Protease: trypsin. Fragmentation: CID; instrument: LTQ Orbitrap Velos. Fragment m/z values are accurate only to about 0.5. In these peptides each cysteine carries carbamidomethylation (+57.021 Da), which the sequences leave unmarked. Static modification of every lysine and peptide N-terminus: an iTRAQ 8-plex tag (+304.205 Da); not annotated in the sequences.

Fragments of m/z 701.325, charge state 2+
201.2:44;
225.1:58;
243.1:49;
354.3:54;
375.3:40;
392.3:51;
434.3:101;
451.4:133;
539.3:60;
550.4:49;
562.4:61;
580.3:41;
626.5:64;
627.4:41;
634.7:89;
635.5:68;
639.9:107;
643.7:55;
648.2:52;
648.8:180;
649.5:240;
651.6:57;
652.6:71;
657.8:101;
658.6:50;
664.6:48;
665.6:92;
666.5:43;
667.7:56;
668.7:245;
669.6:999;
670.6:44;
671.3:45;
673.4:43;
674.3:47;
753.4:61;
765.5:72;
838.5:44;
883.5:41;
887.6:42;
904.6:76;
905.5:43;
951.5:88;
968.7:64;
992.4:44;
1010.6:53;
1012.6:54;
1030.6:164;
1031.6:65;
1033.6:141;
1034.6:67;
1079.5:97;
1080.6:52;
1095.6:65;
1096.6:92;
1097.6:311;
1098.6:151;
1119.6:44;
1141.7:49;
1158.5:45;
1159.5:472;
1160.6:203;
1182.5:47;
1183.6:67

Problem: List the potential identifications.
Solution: SFSSSTEEHS
P(correct): 0.99

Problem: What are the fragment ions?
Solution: 225.1 is y2-H2O | 243.1 is y2 | 354.3 is y3-H2O | 392.3 is b1 | 539.3 is b2 | 626.5 is b3 | 639.9 is b9-H2O^2 | 648.8 is b9^2 | 671.3 is y6-H2O | 883.5 is b6-H2O | 992.4 is y9-H2O | 1012.6 is b7-H2O | 1030.6 is b7 | 1031.6 is b7 isotope | 1141.7 is b8-H2O | 1159.5 is b8 | 1160.6 is b8 isotope

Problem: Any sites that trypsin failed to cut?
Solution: Count: 0.